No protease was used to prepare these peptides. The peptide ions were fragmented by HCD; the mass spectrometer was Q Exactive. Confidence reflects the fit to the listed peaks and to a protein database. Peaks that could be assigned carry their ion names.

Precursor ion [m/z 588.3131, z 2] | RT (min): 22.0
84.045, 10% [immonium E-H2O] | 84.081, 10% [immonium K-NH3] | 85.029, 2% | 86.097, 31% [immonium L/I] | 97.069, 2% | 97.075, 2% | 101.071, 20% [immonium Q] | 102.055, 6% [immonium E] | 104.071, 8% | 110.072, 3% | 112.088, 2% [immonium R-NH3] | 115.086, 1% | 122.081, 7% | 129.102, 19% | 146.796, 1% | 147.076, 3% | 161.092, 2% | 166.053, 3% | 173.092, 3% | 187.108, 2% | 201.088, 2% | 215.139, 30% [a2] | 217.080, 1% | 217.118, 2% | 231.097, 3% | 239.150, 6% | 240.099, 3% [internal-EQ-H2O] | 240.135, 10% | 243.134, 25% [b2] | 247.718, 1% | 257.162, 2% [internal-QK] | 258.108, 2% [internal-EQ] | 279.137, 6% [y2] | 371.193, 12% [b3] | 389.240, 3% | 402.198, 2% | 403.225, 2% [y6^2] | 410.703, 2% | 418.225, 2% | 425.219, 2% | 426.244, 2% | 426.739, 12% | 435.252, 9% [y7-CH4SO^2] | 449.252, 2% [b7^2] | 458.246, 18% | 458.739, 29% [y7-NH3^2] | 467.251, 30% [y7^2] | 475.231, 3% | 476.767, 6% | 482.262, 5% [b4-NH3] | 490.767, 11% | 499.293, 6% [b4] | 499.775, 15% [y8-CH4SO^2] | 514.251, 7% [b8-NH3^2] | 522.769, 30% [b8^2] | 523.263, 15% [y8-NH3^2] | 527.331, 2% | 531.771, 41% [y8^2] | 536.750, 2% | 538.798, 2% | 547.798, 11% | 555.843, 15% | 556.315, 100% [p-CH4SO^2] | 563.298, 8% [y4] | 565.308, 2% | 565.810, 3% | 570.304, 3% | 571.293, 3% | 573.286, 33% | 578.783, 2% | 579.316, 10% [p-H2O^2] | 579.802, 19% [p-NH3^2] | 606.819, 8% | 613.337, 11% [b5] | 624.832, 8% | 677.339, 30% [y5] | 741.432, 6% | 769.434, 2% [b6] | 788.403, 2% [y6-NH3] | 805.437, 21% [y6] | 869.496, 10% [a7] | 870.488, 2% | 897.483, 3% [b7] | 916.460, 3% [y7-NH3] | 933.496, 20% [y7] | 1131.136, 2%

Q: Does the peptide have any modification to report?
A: Yes. To be listed: oxidation on M8.

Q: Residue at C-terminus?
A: Leucine or isoleucine, L/I.

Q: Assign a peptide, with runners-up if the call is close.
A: LEQKNRQM(+15.99)L 99%

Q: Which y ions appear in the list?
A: y2, y4, y5, y6, y7 and y8.

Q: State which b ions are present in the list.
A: b2, b3, b4, b5, b6, b7 and b8.

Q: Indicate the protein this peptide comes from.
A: Centrosomal protein of 164 kDa (CEP164, Q9UPV0), residues 714 to 722.

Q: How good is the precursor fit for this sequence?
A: Theory gives m/z 588.3137; the error is then -1.0 ppm.